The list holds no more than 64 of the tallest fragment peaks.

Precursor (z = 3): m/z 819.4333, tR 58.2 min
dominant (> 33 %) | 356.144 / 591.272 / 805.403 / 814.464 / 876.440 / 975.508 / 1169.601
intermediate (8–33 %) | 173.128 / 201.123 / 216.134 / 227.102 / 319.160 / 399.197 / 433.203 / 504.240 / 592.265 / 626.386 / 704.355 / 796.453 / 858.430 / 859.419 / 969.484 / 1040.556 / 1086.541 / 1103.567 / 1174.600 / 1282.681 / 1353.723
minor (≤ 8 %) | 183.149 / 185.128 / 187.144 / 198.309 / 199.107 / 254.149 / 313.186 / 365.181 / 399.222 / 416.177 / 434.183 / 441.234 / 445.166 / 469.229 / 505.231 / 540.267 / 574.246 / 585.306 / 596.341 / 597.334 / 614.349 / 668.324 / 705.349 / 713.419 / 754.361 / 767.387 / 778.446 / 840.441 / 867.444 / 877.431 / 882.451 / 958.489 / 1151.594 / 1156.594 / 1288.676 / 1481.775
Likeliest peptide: SLSKPISTPEEIAQVATISANGDK
Certainty: 99%
Explained intensity: 85%
Observed mass: 2455.278 Da
Order not fixed by the main ion series: S1-L2, S3-I6, P9-E10, G22-K24
Fragment assignments: {"876.440": "y9", "1169.601": "b11", "975.508": "y10", "591.272": "y6", "805.403": "y8", "814.464": "b8", "356.144": "int PEE", "1103.567": "y11", "1174.600": "y12", "173.128": "a2", "1040.556": "b10", "1086.541": "y11-NH3", "796.453": "b8-H2O", "216.134": "int SK", "704.355": "y7", "504.240": "y5", "319.160": "y3", "626.386": "b6", "433.203": "y4", "1353.723": "b13", "1282.681": "b12", "201.123": "b2", "859.419": "y9-NH3", "227.102": "int PE", "858.430": "y9-H2O", "469.229": "int PEEI", "574.246": "y6-NH3", "668.324": "int PEEIAQ", "1151.594": "b11-H2O", "585.306": "b11++", "713.419": "b7", "416.177": "y4-NH3", "958.489": "y10-NH3", "540.267": "int PEEIA", "313.186": "int SKP", "199.107": "int TP", "185.128": "int IA", "1156.594": "y12-H2O", "1481.775": "b14", "399.222": "b4-NH3"}

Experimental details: Species sampled: Schistosoma mansoni. Recorded for this sample: material: esophageal fragment of adult worm; time: adult, 45 days after mouse infection. The proteins had been digested by trypsin. The data come from Q Exactive HF.